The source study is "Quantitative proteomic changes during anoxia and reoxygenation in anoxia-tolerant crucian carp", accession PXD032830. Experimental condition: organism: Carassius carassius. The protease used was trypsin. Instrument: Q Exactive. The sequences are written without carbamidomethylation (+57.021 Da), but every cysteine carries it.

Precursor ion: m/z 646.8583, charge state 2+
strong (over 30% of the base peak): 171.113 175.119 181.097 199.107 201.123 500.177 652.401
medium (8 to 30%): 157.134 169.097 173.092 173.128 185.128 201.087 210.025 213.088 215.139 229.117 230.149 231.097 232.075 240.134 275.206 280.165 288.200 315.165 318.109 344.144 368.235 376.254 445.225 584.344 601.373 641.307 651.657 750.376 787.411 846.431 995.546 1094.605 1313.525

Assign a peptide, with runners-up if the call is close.
PTVEVDLYTKK
Probability: 99%

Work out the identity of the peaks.
171.113: a2; 181.097: b2-18; 199.107: b2; 275.206: y2; 280.165: b3-18; 344.144: int(EVD); 376.254: y3; 641.307: b6; 652.401: y5; 995.546: y8; 1094.605: y9